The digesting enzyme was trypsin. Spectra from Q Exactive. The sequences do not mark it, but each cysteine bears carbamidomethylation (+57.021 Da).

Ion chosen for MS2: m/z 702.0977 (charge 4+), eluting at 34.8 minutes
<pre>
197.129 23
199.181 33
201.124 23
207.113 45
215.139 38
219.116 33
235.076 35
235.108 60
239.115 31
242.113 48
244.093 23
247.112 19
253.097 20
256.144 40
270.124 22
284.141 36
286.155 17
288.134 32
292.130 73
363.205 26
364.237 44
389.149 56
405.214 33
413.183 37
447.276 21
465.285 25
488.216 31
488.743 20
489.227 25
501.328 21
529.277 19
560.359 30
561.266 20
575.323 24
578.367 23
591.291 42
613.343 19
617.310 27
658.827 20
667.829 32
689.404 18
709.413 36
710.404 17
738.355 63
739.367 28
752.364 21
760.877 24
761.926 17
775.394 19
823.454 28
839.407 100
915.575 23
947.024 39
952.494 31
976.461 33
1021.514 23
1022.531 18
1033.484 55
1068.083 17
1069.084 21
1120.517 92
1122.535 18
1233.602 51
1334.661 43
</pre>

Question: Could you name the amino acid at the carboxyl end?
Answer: Arginine (R).

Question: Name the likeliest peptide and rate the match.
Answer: LLHTLMNESM(ox)VWTLSGHTFWTER [almost certain, 99%]

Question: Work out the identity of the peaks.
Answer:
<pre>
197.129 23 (int TL-H2O)
199.181 33 (a2)
201.124 23 (int LS)
207.113 45 (none)
215.139 38 (int TL)
219.116 33 (int M(ox)V-CO)
235.076 35 (int SM(ox))
235.108 60 (none)
239.115 31 (int HT)
242.113 48 (none)
244.093 23 (int NE)
247.112 19 (int M(ox)V)
253.097 20 (none)
256.144 40 (none)
270.124 22 (int WT-H2O)
284.141 36 (none)
286.155 17 (y2-H2O)
288.134 32 (int WT)
292.130 73 (none)
363.205 26 (none)
364.237 44 (b3)
389.149 56 (none)
405.214 33 (y3)
413.183 37 (none)
447.276 21 (b4-H2O)
465.285 25 (b4)
488.216 31 (int LMNE)
488.743 20 (y7++)
489.227 25 (none)
501.328 21 (none)
529.277 19 (none)
560.359 30 (b5-H2O)
561.266 20 (none)
575.323 24 (none)
578.367 23 (b5)
591.291 42 (y4)
613.343 19 (none)
617.310 27 (y10++)
658.827 20 (y11-H2O++)
667.829 32 (y11++)
689.404 18 (none)
709.413 36 (b6)
710.404 17 (none)
738.355 63 (y5)
739.367 28 (none)
752.364 21 (y12-NH3++)
760.877 24 (y12++)
761.926 17 (none)
775.394 19 (none)
823.454 28 (b7)
839.407 100 (y6)
915.575 23 (none)
947.024 39 (none)
952.494 31 (b8)
976.461 33 (y7)
1021.514 23 (b9-H2O)
1022.531 18 (none)
1033.484 55 (y8)
1068.083 17 (none)
1069.084 21 (none)
1120.517 92 (y9)
1122.535 18 (none)
1233.602 51 (y10)
1334.661 43 (y11)
</pre>

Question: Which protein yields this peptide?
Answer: Plastocyanin-like domain-containing protein (NITMOv2_3660, A0A0K2GHG0), residues 1115 to 1137.